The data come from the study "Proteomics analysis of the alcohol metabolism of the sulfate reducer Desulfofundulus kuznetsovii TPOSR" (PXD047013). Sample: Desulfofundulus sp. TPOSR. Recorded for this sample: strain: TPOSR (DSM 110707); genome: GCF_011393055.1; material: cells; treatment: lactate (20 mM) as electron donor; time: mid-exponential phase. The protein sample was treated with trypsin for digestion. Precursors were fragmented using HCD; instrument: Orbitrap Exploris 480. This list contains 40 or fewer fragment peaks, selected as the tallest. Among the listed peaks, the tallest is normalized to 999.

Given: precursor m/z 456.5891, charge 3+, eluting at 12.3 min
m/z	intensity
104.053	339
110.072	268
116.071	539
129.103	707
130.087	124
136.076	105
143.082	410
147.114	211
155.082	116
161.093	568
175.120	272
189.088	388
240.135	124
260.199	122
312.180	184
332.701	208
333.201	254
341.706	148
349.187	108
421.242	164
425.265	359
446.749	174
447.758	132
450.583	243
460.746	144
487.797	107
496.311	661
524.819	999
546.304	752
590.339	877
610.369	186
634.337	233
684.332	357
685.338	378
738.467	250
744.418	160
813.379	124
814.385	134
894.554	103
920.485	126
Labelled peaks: y1 = 147.11, y2 = 260.20, y5 = 610.37, y6 = 738.47, y8 = 894.55, y9++ = 496.31, y10++ = 524.82, y11++ = 590.34, b2 = 189.09, y1-H2O = 129.10, y1-NH3 = 130.09, y9-NH3++ = 487.80, a2 = 161.09, parent-H2O+++ = 450.58, internal GP = 155.08, M immonium = 104.05, H immonium = 110.07
Proposed sequence: STMGPGVKVNHLK (99%)
Modifications: none
Calculated monoisotopic mass: 1366.7391 Da
Order not fixed by the main ion series: S1-T2, G6-V7, V9-H11